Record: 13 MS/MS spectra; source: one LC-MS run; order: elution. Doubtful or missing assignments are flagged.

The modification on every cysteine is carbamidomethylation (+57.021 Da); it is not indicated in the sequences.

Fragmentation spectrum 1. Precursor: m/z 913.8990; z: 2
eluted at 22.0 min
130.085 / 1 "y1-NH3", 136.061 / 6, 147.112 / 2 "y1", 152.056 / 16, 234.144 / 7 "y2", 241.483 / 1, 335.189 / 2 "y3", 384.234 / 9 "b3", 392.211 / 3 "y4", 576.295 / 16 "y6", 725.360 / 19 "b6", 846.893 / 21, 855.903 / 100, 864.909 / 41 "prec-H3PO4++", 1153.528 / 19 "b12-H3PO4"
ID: VQRPEDASGGSS[Phospho]PSGTSK
Confidence: medium
Alternatives: VQRPEDAS[Phospho]GGSSPSGTSK (very low); VQRPEDASGGS[Phospho]SPSGTSK (very low)
These differ only in where the modification sits.

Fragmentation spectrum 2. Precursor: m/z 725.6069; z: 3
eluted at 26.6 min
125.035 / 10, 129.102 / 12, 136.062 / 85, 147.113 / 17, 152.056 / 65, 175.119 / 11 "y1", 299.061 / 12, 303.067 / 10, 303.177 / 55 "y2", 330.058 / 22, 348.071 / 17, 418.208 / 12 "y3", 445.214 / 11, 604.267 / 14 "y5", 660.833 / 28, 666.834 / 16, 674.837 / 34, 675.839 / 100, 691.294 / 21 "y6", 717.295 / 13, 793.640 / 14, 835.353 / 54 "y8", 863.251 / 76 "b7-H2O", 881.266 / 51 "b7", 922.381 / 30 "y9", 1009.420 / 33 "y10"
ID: [Gln->pyro-Glu]-QRS[Phospho]DDESPSTSSGSSDADQR
Confidence: low
Alternatives: [Gln->pyro-Glu]-QRSDDES[Phospho]PSTSSGSSDADQR (very low)
These differ only in where the modification sits.

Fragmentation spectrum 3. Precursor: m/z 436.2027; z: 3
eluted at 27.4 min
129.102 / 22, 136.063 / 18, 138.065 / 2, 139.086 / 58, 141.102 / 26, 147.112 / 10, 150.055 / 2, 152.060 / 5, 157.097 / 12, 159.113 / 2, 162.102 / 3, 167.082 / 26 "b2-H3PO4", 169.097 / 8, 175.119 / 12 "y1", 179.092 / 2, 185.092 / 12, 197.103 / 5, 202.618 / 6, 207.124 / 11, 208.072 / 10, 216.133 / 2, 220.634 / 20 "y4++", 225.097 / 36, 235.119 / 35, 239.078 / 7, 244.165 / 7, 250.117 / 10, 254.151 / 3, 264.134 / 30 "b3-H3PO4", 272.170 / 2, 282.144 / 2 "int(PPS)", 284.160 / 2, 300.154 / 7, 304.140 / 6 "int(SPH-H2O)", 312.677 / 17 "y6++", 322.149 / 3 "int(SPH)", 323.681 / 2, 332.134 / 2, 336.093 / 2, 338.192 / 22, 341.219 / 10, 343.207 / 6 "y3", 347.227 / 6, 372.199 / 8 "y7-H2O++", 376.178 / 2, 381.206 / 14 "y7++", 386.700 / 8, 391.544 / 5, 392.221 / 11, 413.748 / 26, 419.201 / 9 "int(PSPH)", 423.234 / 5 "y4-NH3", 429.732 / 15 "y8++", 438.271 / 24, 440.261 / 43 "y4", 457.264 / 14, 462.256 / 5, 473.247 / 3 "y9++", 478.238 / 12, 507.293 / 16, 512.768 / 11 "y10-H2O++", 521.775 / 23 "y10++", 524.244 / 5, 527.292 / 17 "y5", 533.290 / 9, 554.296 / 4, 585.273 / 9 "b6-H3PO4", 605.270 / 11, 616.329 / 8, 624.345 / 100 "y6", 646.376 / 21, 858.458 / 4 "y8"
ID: S[Phospho]PPSPHPSPPAR
Confidence: fairly high
Alternatives: SPPS[Phospho]PHPSPPAR (very low)
These differ only in where the modification sits.

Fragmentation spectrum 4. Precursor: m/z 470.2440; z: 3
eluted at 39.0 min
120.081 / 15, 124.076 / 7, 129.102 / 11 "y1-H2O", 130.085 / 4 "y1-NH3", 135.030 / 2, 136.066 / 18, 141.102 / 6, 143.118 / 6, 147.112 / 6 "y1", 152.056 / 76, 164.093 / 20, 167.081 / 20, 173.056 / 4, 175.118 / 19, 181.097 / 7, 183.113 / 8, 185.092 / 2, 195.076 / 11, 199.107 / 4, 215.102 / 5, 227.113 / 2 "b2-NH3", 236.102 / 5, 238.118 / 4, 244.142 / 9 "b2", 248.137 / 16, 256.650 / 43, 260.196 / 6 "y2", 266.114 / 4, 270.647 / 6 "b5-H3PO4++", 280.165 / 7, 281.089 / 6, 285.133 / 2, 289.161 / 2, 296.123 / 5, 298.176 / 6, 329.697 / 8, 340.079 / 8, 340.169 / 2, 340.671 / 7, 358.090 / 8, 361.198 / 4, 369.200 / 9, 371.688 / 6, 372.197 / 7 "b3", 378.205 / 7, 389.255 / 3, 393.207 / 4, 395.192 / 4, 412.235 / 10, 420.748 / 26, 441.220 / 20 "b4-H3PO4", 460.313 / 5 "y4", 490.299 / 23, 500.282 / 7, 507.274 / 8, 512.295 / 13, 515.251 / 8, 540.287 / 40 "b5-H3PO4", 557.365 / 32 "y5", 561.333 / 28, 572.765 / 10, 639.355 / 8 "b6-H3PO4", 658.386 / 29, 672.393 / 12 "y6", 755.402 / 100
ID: RSQS[Phospho]VVDPTVLK
Confidence: high
Alternatives: nothing close

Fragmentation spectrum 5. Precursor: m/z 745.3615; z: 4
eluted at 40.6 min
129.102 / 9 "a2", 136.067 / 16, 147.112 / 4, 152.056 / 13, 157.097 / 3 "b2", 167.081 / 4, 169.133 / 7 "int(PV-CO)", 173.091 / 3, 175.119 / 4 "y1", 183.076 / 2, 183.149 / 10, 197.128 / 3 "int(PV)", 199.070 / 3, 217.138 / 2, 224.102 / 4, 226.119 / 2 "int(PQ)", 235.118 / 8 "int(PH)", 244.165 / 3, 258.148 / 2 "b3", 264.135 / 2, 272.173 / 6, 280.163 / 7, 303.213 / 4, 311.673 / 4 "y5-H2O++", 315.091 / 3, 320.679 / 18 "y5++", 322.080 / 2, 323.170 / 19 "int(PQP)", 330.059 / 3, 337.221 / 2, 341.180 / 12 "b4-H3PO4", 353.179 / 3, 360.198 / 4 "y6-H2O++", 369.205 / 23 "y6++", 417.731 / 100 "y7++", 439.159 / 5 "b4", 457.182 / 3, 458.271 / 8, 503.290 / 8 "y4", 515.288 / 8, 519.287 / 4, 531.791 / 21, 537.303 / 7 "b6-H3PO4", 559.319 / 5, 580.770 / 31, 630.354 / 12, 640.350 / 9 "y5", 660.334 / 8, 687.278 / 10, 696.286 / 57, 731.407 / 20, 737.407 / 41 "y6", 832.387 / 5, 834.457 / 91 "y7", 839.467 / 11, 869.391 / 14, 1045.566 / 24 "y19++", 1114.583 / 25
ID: VGTT[Phospho]PVSS[Phospho]PSQTPRPQPGPIPPHTQVR
Confidence: low
Alternatives: VGTT[Phospho]PVS[Phospho]SPSQTPRPQPGPIPPHTQVR (very low); VGT[Phospho]TPVSS[Phospho]PSQTPRPQPGPIPPHTQVR (very low)
These differ only in where the modification sits.

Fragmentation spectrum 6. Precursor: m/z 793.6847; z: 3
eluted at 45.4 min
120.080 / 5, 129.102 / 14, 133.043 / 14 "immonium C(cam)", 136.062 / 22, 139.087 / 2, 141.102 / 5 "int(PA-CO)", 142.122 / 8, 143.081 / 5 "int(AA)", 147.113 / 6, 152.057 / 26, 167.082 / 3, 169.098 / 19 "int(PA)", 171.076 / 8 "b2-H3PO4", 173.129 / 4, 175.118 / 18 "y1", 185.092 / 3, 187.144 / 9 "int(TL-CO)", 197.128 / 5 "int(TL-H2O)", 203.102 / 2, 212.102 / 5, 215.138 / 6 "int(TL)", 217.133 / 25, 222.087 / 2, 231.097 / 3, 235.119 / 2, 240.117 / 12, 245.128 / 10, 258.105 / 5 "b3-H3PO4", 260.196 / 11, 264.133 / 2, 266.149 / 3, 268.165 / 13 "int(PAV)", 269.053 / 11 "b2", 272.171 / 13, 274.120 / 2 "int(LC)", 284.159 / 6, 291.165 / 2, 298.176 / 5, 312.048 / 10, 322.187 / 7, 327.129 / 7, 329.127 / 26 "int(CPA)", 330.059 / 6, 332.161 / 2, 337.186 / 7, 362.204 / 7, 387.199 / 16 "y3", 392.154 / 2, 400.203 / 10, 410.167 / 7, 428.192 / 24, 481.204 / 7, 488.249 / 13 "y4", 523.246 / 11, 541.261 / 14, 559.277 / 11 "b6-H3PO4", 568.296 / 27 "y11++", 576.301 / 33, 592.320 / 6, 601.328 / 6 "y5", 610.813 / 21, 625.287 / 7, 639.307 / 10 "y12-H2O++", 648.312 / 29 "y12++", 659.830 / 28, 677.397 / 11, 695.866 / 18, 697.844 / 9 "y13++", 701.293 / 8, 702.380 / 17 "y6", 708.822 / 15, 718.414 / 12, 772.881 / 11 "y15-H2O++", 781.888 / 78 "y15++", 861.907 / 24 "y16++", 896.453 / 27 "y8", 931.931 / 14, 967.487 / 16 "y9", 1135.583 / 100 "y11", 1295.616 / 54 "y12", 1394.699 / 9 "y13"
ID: S[Phospho]TSSTLCPAVCPAAGHTLTPDR
Confidence: low
Alternatives: ST[Phospho]SSTLCPAVCPAAGHTLTPDR (very low)
These differ only in where the modification sits.

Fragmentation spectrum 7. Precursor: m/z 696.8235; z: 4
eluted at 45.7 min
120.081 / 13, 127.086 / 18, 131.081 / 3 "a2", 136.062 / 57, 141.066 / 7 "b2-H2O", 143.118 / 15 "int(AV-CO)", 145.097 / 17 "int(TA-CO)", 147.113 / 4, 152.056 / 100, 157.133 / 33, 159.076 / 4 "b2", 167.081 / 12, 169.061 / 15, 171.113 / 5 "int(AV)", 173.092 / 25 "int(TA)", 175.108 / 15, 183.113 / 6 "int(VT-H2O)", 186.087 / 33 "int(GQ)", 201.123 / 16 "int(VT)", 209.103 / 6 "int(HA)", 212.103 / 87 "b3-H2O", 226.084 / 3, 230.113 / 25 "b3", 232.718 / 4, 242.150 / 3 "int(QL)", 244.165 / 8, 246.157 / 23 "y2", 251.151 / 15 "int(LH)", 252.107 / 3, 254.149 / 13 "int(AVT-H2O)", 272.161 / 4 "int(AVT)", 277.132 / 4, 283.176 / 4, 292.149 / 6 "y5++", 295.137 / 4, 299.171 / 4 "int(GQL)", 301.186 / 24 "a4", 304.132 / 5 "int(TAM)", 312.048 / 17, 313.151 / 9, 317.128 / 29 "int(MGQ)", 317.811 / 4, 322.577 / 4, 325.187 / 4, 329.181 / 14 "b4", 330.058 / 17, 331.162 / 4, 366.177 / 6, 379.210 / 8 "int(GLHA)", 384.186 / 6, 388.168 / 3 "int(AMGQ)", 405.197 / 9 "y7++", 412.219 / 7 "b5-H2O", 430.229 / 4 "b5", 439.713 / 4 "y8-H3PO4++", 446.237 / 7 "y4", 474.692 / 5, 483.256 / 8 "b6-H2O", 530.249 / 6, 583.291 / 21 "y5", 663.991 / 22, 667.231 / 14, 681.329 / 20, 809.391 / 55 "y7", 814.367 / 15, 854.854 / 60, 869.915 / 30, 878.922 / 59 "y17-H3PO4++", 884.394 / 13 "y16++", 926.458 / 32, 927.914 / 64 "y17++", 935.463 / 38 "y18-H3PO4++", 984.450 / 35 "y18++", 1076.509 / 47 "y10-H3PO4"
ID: ASAVTAMGQLSSQGLHAPTS[Phospho]PEHAEAR
Confidence: fairly high
Alternatives: nothing close

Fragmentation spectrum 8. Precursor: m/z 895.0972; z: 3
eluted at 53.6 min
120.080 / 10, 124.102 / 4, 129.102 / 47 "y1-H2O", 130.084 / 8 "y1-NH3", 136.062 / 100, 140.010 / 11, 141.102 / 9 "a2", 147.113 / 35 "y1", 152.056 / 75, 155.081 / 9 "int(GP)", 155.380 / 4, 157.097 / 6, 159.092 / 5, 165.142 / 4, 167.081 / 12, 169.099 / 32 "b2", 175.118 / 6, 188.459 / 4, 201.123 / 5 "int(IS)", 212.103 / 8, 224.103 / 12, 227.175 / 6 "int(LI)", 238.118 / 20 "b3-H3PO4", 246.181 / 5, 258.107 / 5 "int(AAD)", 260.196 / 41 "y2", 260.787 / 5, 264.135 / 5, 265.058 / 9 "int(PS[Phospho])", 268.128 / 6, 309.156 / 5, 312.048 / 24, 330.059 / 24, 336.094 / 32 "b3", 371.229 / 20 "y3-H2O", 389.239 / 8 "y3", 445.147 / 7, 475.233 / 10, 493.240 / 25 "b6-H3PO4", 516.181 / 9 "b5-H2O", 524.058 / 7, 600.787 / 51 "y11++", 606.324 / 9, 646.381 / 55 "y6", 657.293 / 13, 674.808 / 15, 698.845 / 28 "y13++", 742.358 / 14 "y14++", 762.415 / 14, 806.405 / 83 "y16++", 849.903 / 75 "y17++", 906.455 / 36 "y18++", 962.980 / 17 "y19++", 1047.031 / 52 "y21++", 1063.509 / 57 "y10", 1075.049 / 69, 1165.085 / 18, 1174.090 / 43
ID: APS[Phospho]PTGPALISGASPVHCAADGTVELK
Confidence: high
Alternatives: nothing close

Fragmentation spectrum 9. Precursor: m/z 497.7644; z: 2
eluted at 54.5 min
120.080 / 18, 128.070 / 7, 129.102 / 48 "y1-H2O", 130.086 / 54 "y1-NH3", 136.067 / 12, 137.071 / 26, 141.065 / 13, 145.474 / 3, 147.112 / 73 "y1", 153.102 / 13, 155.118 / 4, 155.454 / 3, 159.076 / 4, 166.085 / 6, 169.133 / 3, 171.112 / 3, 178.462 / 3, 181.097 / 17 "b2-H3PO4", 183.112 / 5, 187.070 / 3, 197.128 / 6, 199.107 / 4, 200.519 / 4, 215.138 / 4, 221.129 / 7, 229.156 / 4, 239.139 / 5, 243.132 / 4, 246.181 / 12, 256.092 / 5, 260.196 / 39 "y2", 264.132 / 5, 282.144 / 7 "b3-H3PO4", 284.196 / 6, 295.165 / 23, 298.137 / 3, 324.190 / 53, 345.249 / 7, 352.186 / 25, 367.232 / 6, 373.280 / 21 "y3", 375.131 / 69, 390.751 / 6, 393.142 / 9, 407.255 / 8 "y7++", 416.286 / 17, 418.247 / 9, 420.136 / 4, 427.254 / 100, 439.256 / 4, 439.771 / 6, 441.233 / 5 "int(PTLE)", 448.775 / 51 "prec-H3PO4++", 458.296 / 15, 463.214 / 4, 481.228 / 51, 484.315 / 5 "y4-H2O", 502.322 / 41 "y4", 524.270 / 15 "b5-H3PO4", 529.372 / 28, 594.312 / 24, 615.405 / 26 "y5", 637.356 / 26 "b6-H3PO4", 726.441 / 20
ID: T[Phospho]PTLEILK
Confidence: high
Alternatives: nothing close

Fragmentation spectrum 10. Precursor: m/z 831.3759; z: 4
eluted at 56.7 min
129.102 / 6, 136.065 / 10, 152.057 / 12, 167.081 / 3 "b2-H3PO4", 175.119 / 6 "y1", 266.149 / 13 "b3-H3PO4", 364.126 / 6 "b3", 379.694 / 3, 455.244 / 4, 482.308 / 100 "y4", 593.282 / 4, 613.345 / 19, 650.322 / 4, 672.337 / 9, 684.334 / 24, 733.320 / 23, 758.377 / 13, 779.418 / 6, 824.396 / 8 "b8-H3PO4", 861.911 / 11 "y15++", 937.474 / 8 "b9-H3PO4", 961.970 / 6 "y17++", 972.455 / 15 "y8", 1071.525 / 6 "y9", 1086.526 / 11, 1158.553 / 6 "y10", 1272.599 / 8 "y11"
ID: S[Phospho]PVKPMDSITS[Phospho]PSIAELHNSVTNCDPPLR
Confidence: medium
Alternatives: S[Phospho]PVKPMDSIT[Phospho]SPSIAELHNSVTNCDPPLR (very low)
These differ only in where the modification sits.

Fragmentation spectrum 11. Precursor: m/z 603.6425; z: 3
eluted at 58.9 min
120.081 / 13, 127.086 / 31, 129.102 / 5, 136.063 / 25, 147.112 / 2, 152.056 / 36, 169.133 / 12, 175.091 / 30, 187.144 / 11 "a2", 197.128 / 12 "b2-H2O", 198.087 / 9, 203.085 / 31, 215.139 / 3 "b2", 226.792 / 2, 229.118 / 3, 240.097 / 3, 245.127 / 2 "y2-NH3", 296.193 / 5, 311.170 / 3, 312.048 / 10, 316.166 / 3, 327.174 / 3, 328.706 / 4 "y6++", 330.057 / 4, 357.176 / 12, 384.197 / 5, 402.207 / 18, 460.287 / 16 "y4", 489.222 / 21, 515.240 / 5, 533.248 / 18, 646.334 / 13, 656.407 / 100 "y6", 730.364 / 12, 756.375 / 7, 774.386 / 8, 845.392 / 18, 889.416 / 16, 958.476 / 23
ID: TLSADAS[Phospho]VNTLPVVVSR
Confidence: very low
Alternatives: TLSADASVNT[Phospho]LPVVVSR (very low); TLS[Phospho]ADASVNTLPVVVSR (very low)
These differ only in where the modification sits.

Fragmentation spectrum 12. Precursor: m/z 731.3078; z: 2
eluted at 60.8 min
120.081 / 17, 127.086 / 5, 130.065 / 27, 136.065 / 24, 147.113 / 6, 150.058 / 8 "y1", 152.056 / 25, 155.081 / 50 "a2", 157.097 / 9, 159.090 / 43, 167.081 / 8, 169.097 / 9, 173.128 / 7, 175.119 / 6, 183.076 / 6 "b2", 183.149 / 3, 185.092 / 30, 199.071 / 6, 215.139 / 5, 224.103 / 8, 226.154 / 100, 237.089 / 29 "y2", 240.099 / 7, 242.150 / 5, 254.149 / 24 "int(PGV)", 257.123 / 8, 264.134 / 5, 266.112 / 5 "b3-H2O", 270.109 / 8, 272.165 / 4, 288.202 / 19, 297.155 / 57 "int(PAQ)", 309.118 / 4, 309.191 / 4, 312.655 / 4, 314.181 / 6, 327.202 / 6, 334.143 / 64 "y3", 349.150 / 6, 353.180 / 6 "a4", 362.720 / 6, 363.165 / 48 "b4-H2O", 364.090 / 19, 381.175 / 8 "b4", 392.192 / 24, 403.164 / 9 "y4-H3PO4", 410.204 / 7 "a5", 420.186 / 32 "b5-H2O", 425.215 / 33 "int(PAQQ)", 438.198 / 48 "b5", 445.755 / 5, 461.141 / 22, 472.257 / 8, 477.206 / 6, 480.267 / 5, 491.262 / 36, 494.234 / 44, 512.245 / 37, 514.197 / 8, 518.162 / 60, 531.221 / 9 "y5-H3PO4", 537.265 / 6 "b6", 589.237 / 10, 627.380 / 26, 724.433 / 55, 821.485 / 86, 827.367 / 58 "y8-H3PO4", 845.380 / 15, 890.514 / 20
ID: [Gln->pyro-Glu]-QATPGVPAQQS[Phospho]PSM
Confidence: low
Alternatives: [Gln->pyro-Glu]-QAT[Phospho]PGVPAQQSPSM (low)
These differ only in where the modification sits.

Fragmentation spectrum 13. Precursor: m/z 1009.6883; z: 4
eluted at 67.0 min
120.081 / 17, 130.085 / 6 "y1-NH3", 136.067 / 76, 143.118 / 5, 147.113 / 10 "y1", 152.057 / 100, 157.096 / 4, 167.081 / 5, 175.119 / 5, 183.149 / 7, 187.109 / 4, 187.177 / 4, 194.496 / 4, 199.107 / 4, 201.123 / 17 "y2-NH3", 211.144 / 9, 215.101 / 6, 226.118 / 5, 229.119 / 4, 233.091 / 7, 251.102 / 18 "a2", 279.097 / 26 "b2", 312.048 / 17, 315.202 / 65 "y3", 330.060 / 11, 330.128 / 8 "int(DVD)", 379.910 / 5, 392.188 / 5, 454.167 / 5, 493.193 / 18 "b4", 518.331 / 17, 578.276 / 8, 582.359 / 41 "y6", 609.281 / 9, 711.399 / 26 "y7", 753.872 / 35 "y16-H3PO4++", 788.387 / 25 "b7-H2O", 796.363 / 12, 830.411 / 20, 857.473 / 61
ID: YDVDLSLTTQDTEHDMVISTS[Phospho]PSGGS[Phospho]EADIEGPLPAK
Confidence: very low
Alternatives: YDVDLSLTTQDTEHDMVISTS[Phospho]PS[Phospho]GGSEADIEGPLPAK (very low); YDVDLS[Phospho]LTTQDTEHDMVISTSPSGGS[Phospho]EADIEGPLPAK (very low)
These differ only in where the modification sits.

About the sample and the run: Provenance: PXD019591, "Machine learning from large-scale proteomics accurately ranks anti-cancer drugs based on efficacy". The biological material was derived from Homo sapiens. Sample details: material: cancer cell line. Enzyme used for proteolysis: trypsin. Note that the instrument was Q Exactive Plus.